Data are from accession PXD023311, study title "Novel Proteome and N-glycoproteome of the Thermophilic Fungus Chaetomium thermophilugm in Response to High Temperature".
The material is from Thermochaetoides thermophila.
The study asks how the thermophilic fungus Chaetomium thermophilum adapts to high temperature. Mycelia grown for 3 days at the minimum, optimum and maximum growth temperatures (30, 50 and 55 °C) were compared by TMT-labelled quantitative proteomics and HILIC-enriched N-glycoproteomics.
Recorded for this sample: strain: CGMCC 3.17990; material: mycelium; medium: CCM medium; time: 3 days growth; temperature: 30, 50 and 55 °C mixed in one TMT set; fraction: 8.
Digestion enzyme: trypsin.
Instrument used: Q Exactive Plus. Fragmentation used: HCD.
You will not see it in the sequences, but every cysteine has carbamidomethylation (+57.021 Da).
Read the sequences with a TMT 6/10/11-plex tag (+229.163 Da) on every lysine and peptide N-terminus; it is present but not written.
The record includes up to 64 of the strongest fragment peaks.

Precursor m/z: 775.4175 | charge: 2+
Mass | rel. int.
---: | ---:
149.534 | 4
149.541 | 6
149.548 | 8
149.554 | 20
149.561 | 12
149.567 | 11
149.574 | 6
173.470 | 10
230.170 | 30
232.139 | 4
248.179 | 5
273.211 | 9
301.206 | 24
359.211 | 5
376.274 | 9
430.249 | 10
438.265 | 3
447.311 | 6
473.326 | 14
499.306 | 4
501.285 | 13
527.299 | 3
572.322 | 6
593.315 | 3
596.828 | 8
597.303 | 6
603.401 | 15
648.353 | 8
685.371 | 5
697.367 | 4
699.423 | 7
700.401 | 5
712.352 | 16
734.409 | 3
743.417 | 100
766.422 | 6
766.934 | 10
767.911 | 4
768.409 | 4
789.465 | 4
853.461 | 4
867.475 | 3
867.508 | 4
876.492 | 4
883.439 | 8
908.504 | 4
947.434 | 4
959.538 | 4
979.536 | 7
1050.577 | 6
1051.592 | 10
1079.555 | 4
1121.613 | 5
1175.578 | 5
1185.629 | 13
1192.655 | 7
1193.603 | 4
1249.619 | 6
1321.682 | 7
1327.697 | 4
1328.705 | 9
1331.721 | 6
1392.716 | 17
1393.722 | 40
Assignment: APEM[Oxidation]SADGVAK (confident, 99%)
Chemical formula: C60[13C]8H114N14[15N]2O22S
Monoisotopic mass: 1548.8223 Da
Matched intensity: 40%
Backbone bonds with an ion: 7 of 10
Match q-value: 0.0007
Protein: 2,3-bisphosphoglycerate-independent phosphoglycerate mutase (CTHT_0016420, G0S293)
Residues: 375-385
Taxon: Chaetomium thermophilum
Fragment assignments: 376.274 -> y1; 447.311 -> y2; 603.401 -> y4; 789.465 -> y6; 876.492 -> y7; 1249.619 -> y10; 301.206 -> b1; 527.299 -> b3; 947.434 -> b7; 959.538 -> y8-CH4SO; 1185.629 -> y10-CH4SO; 697.367 -> b5-CH4SO; 768.409 -> b6-CH4SO; 273.211 -> a1; 499.306 -> a3; 743.417 -> prec-CH4SO(2+); 230.170 -> whole tag